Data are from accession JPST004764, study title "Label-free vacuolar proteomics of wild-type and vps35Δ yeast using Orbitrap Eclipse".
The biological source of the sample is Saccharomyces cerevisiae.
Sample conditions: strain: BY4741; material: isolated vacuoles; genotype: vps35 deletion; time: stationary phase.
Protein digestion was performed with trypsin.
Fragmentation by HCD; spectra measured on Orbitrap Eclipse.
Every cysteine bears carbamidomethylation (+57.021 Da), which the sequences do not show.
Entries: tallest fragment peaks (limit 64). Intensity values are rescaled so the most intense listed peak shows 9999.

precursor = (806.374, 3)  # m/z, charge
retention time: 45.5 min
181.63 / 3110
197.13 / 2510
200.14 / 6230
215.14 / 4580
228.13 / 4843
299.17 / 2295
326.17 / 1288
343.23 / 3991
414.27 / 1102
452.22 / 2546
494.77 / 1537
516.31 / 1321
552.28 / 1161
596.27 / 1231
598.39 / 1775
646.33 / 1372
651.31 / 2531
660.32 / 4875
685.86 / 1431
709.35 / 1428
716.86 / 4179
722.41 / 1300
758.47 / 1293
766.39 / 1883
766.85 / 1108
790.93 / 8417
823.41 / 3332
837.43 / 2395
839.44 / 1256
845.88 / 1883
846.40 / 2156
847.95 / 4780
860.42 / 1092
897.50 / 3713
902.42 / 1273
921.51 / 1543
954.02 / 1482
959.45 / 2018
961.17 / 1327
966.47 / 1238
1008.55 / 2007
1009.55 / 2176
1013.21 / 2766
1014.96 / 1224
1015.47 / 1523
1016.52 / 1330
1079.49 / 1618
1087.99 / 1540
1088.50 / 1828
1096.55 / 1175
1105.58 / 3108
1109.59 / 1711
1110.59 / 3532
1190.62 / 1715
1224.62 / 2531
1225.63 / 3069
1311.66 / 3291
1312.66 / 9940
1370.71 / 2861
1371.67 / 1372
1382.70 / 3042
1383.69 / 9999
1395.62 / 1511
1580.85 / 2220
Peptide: EIEQNLSAHDANEEDFSDLIK
P(correct): 90%
Chemical formula: C102H157N27O41 | Monoisotopic mass: 2416.1030 Da | Matched intensity: 15% | Bond coverage: 9 of 20 | Protein match: Vacuolar protein sorting-associated protein 45 (VPS45, P38932) | Taxon: Saccharomyces cerevisiae | Observed mass: 2416.100 Da | Cleavage: one end was not made by the enzyme | Stretches of unproven order: E1-I2, E3-Q4, S7-A8, D10-E13, F16-K21
Annotation: 215.14 is a2, 596.27 is b5-H2O, 709.35 is b6-H2O, 722.41 is y6, 766.85 is y13 2+, 837.43 is y7, 845.88 is y15 2+, 902.42 is y16 2+, 959.45 is y17 2+, 966.47 is y8, 1014.96 is y18-NH3 2+, 1079.49 is y19-NH3 2+, 1087.99 is y19 2+, 1395.62 is y12